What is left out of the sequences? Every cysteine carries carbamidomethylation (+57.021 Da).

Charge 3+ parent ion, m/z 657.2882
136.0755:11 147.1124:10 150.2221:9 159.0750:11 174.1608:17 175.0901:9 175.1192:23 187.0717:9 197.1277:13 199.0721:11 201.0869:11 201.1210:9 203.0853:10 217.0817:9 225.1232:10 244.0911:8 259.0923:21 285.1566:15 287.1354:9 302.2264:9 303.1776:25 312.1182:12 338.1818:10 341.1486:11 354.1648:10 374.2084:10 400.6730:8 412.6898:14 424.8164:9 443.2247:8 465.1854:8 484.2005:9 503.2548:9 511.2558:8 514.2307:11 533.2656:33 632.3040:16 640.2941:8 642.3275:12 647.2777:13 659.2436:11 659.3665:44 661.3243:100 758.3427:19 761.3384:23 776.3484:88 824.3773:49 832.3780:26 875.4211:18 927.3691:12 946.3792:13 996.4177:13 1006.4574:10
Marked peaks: 175.0901 is a_2+; 175.1192 is y_1+; 199.0721 is int(DT-H2O); 201.0869 is int(AE); 203.0853 is b_2+; 217.0817 is int(DT); 244.0911 is int(N[+0.9840]GA); 303.1776 is y_2+; 514.2307 is b_5-H2O+; 533.2656 is y_4+; 647.2777 is b_6+; 661.3243 is y_6+; 758.3427 is y_7-H2O+; 776.3484 is y_7+; 875.4211 is y_8+; 946.3792 is b_9-H2O+; 1006.4574 is y_9+
ID: MAETVDTSEMVN[+0.9840]GATEQR
Confidence: 99%
Calculated monoisotopic mass: 1968.8405 Da | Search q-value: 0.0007 | Protein: Spectrin beta chain, non-erythrocytic 1 (SPTBN1, Q01082) | Taxon: Homo sapiens | Residues whose order the peaks leave open: M1-A2, E3-D6, T7-E9, G13-A14, T15-E16

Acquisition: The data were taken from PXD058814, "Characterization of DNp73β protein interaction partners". The biological material was derived from Homo sapiens. The sample: strain: Saos-2; material: cells; extract: co-immunoprecipitate. The digesting enzyme was trypsin. MS2 spectra: HCD, acquired on Q Exactive HF.